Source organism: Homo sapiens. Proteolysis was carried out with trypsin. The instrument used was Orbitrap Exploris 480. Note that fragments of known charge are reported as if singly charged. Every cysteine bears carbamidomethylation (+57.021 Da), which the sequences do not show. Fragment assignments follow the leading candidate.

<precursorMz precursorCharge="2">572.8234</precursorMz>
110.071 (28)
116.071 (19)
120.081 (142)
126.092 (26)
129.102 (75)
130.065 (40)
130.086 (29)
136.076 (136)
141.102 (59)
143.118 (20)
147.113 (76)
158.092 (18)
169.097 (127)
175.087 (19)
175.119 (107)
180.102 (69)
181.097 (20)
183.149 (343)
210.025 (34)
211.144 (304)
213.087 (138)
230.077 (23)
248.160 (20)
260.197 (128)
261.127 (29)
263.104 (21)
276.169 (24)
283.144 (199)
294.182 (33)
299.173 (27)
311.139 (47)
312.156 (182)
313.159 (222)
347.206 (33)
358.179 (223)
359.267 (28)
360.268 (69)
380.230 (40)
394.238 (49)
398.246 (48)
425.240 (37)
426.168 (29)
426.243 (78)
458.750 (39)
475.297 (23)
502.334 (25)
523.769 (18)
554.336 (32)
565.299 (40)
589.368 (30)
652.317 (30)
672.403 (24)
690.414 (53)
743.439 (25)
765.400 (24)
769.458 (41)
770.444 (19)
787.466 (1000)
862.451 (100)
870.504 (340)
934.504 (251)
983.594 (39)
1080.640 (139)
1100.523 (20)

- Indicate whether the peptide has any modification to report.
  Affirmative: oxidation on M3.

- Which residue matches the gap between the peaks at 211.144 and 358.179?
  With a residue mass of 147.035, methionine (M) with oxidation matches the gap of 147.035.

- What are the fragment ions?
  y1 +R (175.119), y4 +TIL (502.334), y5 +S (589.368), y6 +T (690.414), y7 +P (787.466), y7(2+) (394.238), y8 +M[Oxidation] (934.504), b2 +PL (211.144), b3 +M[Oxidation] (358.179), y1-NH3 (158.092), y6-H2O (672.403), y7-H2O (769.458), y7-NH3 (770.444), y8-CH4SO (870.504), y8-H2O(2+) (458.750), y9-CH4SO (983.594), b3-CH4SO (294.182), a2 (183.149), int LM[Oxidation] (261.127)

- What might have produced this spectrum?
  - PLM[Oxidation]PTSTILR	near certain